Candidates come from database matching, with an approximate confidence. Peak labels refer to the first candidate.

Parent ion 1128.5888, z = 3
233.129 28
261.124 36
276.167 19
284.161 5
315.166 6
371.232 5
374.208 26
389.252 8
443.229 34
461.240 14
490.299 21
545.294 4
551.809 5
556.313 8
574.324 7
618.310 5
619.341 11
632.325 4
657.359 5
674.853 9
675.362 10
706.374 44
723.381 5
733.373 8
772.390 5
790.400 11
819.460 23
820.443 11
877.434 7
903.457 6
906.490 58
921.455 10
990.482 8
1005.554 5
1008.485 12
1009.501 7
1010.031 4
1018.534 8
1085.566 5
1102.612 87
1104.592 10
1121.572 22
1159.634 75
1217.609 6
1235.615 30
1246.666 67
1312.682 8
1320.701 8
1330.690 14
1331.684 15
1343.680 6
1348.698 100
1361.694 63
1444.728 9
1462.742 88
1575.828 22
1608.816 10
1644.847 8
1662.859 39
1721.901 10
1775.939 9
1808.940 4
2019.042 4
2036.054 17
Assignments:
y2 +TR: 276.167
y3 +L: 389.252
y4 +T: 490.299
y5 +E: 619.341
y6 +S: 706.374
y7 +L: 819.460
y8 +S: 906.490
y9 +V: 1005.554
y10 +P: 1102.612
y10^2: 551.809
y11 +G: 1159.634
y12 +S: 1246.666
y13 +D: 1361.694
y14 +T: 1462.742
y15 +L: 1575.828
y16 +S: 1662.859
y17 +L: 1775.939
y19 +PY: 2036.054
y19^2: 1018.534
b3 +KEL: 371.232
b5 +SS: 545.294
b6 +S: 632.325
b7 +T: 733.373
b9 +ST: 921.455
b10 +S: 1008.485
b11 +I: 1121.572
b12 +N: 1235.615
b12^2: 618.310
b13 +L: 1348.698
b13^2: 674.853
b14^2 +P: 723.381
b15 +Y: 1608.816
b16 +L: 1721.901
b17 +S: 1808.940
y13-H2O: 1343.680
y14-H2O: 1444.728
y16-H2O: 1644.847
y19-NH3: 2019.042
b10-H2O: 990.482
b12-H2O: 1217.609
b13-H2O: 1330.690
a13: 1320.701
internal-PY-CO: 233.129
internal-PY: 261.124
internal-PVS: 284.161
internal-SIN: 315.166
internal-LPY: 374.208
internal-PYLS: 461.240
internal-PYLSL: 574.324
b13-H2O 13C: 1331.684
Peptide call: KELSSSTSTSINLPYLSLTDSGPVSLSETLTR
Chance of being right: 0.50
Next best: KELSSSTSTSINLPYLSLTDSGPVSLSETITR (0.50)
Measured neutral mass: 3382.745 Da

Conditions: The material is from Microbacterium sp. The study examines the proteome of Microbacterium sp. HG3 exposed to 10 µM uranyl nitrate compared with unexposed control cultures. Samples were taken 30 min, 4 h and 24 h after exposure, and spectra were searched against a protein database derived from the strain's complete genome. The sample: strain: HG3. The digesting enzyme was trypsin. Analysis was carried out on Q Exactive HF.